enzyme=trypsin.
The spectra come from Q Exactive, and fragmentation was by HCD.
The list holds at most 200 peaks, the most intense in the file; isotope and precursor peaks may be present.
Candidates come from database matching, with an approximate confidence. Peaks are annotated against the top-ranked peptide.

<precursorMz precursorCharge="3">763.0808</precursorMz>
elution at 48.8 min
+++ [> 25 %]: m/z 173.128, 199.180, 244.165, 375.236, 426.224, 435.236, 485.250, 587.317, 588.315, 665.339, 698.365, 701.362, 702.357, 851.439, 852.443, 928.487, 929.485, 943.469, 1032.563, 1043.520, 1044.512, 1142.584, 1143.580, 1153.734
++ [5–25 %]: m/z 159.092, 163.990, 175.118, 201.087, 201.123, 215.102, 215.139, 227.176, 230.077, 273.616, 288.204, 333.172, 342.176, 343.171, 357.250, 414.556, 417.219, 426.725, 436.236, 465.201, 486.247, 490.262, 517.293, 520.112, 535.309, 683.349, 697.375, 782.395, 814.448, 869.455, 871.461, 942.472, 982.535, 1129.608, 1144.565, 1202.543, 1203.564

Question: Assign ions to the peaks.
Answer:
- 173.128: internal VT-CO
- 175.118: y1
- 199.180: a2
- 201.087: internal EA
- 201.123: internal VT
- 215.102: internal VD
- 227.176: b2
- 230.077: internal DGG
- 288.204: y2
- 342.176: y6-H2O(2+)
- 375.236: y3
- 465.201: internal TYEA
- 490.262: y4
- 587.317: y5
- 588.315: y5 iso1
- 683.349: y6-H2O
- 701.362: y6
- 814.448: y7
- 851.439: y16-H2O(2+)
- 871.461: y8
- 928.487: y9
- 929.485: y9 iso1
- 1032.563: b9
- 1043.520: y10
- 1142.584: y11
- 1143.580: y11 iso1

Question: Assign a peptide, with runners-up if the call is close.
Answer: LLLEVTYEAIVDGGINPDSLR
How sure: near certain, 99%
Could also be: none in contention

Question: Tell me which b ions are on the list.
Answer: b2 and b9.

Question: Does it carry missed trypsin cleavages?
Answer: None were missed.

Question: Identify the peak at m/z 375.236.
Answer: Ion y3 is the peak at m/z 375.236: the last 3 residues (SLR), charge 1+.

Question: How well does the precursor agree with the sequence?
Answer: A theoretical m/z of 763.0775 puts the error at +4.3 ppm.